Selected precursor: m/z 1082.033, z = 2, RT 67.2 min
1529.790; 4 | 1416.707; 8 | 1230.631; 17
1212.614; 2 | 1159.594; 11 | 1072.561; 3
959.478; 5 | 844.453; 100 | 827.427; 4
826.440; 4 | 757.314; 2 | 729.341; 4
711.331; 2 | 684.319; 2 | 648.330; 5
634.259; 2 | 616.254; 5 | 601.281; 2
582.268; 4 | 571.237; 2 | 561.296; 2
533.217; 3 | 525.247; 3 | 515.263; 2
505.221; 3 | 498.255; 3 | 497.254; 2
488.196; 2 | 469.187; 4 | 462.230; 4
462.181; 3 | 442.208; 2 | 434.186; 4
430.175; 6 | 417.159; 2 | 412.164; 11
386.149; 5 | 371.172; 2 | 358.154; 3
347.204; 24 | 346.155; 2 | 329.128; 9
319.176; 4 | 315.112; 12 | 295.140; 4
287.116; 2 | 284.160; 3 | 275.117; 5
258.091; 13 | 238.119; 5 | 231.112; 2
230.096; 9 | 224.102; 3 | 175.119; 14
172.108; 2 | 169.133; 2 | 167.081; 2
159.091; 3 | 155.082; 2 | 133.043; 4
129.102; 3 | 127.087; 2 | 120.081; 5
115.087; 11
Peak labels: 120.081 immonium F, 127.087 internal GP-CO, 133.043 immonium C(cam), 155.082 internal GP, 159.091 immonium W, 175.119 y1, 230.096 internal PC[Carbamidomethyl]-CO, 258.091 internal PC[Carbamidomethyl], 284.160 internal PVS, 315.112 internal GPC[Carbamidomethyl], 329.128 internal PC[Carbamidomethyl]A, 347.204 y3, 386.149 internal GPC[Carbamidomethyl]A, 430.175 internal PC[Carbamidomethyl]AT, 434.186 a4, 462.181 b4, 462.230 y4, 498.255 internal PVSVD, 505.221 a5, 533.217 b5, 561.296 y5, 616.254 b6-H2O, 634.259 b6, 648.330 y6, 729.341 b7-H2O, 826.440 y8-H2O, 827.427 y8-NH3, 844.453 y8, 959.478 y9, 1072.561 y10, 1159.594 y11, 1212.614 y12-H2O, 1230.631 y12, 1416.707 y13, 1529.790 y14
Peptide matches:
1) FGPC[Carbamidomethyl]ATLWASLDPVSVDTAR 99%
Modified residues: carbamidomethylation on C4
Matched intensity: 76%
Cleavages seen: 14 of 19
Source protein: FH1/FH2 domain-containing protein 1 (FHOD1, Q9Y613)
Location: 647-666
Species: Homo sapiens

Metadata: Organism of origin: Homo sapiens. The digestion used trypsin. Acquired with HCD fragmentation.